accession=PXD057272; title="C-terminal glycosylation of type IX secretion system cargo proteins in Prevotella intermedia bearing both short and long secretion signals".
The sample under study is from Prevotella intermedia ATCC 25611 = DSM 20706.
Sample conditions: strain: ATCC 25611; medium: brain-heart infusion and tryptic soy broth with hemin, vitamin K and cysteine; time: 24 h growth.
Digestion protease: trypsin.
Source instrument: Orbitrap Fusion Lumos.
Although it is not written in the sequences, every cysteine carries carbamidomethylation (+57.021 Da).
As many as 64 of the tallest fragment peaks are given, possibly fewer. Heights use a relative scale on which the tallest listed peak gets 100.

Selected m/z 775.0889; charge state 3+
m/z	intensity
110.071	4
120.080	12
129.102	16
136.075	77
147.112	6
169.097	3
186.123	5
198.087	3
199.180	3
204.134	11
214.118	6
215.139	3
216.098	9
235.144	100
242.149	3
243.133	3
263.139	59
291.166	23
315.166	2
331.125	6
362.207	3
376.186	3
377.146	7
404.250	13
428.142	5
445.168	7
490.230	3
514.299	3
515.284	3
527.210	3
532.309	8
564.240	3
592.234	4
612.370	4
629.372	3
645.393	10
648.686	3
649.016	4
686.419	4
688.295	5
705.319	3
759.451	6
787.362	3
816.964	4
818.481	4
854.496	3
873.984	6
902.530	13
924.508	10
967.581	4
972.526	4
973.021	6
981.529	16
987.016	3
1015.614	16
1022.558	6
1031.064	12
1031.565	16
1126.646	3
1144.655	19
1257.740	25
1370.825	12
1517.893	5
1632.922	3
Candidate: VYVNTNDFLLELKELQLSGK
Probability: 50%
Close rivals: VYVNTNDFLLEIKELQLSGK 50%
Labelled peaks under the best match: 147.11 y1; 204.13 y2; 291.17 y3; 404.25 y4; 532.31 y5; 645.39 y6; 902.53 y8; 1015.61 y9; 1144.66 y10; 1257.74 y11; 629.37 y11^2; 1370.83 y12; 1517.89 y13; 759.45 y13^2; 1632.92 y14; 816.96 y14^2; 873.98 y15^2; 924.51 y16^2; 981.53 y17^2; 1031.06 y18^2; 263.14 b2; 362.21 b3; 129.10 y1-H2O; 186.12 y2-H2O; 514.30 y5-H2O; 515.28 y5-NH3; 1126.65 y10-H2O; 972.53 y17-H2O^2; 973.02 y17-NH3^2; 1022.56 y18-NH3^2; 235.14 a2; 198.09 NT-H2O internal; 214.12 VN internal; 215.14 LE-CO internal; 216.10 NT internal; 242.15 LQ internal; 243.13 LE internal; 315.17 VNT internal; 331.13 TND internal; 376.19 DFL internal; 377.15 NDF internal; 445.17 NTND internal; 490.23 NDFL internal; 120.08 immonium F; 136.08 immonium Y; 1031.57 y18^2 13C